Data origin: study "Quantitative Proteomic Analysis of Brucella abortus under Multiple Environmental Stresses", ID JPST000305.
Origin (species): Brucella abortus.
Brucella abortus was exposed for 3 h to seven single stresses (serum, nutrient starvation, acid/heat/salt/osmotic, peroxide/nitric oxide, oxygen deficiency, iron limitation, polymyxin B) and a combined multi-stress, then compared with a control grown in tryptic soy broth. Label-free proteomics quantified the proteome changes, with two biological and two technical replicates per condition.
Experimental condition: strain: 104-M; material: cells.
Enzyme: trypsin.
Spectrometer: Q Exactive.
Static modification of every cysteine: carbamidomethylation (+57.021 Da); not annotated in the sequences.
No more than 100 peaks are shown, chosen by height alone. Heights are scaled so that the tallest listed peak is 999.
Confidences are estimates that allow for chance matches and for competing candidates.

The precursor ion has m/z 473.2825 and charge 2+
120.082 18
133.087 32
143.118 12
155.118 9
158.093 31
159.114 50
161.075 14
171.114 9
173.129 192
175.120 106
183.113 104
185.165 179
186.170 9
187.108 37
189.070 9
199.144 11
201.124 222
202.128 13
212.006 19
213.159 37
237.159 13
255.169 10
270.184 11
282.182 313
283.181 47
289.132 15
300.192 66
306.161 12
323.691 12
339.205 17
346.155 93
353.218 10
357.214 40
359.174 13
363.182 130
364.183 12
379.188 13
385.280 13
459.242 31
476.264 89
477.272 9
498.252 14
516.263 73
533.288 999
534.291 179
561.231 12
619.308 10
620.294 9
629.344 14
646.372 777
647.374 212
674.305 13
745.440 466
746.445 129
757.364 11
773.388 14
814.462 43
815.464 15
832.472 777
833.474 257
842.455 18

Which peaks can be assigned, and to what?
  143.12 IG-CO internal
  158.09 y1-NH3
  159.11 SV-CO internal
  161.08 GM-CO internal
  171.11 IG internal
  173.13 a2
  175.12 y1
  183.11 b2-H2O
  185.17 VI-CO internal
  186.17 VI-CO internal 13C
  187.11 SV internal
  189.07 GM internal
  201.12 b2
  202.13 b2 13C
  213.16 VI internal
  270.18 VIG internal
  282.18 b3-H2O
  289.13 y2-NH3
  300.19 b3
  306.16 y2
  323.69 y6^2
  346.16 y3-NH3
  357.21 SVIG internal
  359.17 GIGM internal
  363.18 y3
  364.18 y3 13C
  459.24 y4-NH3
  476.26 y4
  477.27 y4 13C
  516.26 y5-NH3
  533.29 y5
  534.29 y5 13C
  629.34 y6-NH3
  646.37 y6
  647.37 y6 13C
  745.44 y7
  746.45 y7 13C
  814.46 y8-H2O
  815.46 y8-H2O 13C
  832.47 y8
  833.47 y8 13C

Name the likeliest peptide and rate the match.
ISVIGIGMR
How sure: almost certain, 99%

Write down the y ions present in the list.
y1, y2, y3, y4, y5, y6, y7 and y8.

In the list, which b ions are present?
b2 and b3.